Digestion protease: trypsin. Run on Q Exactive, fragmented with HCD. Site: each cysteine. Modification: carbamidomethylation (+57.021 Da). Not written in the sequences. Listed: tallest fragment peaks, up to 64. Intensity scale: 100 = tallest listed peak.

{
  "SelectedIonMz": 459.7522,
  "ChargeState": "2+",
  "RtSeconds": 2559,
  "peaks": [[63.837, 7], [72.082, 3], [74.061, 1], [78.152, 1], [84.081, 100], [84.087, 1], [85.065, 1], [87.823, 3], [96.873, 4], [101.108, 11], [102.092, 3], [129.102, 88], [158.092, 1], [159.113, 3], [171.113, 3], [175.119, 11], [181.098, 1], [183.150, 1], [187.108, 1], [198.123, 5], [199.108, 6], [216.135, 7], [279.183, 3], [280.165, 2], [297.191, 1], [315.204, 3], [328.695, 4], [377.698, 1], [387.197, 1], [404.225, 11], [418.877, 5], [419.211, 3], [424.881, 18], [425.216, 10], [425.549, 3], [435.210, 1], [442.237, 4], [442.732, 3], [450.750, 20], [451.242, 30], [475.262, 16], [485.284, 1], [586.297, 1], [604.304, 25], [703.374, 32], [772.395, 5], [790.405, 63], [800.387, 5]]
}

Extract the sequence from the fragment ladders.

The precursor, m/z 459.7522 with charge state 2+, has neutral mass 917.490 Da.

y ladder from the C-terminus, baseline water + proton = 19.018:
y1 175.119: +156.101 = R
y3 404.225: +229.106 = perhaps Q + T (order unknown)
y4 475.262: +71.037 = A
y5 604.304: +129.042 = E
y6 703.374: +99.070 = V
y7 790.405: +87.031 = S
Gap between the last y ion and the whole peptide (MH+): 128.09 = K

b-ion series, N-terminus onward, starting at 1.007 (a proton):
b2 216.135: +215.128 = perhaps K + S (order unknown)
b3 315.204: +99.069 = V

These singly charged ions give only part of the sequence: KSVEA(229.106 Da)R.

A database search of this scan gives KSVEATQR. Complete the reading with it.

Gap 229.106 -> TQ (229.106)
Peptide mass: 917.493 Da (calculated).

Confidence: high
Ion assignments: 72.082 imm(V) | 74.061 imm(T) | 84.081 imm(K-NH3) | 101.108 a1+ | 158.092 y1-NH3+ | 159.113 int(SV-CO) | 175.119 y1+ | 187.108 int(SV) | 198.123 b2-H2O+ | 199.108 b2-NH3+ | 216.135 b2+ | 297.191 b3-H2O+ | 315.204 b3+ | 387.197 y3-NH3+ | 404.225 y3+ | 450.750 precursor-H2O++ | 451.242 precursor-NH3++ | 475.262 y4+ | 586.297 y5-H2O+ | 604.304 y5+ | 703.374 y6+ | 772.395 y7-H2O+ | 790.405 y7+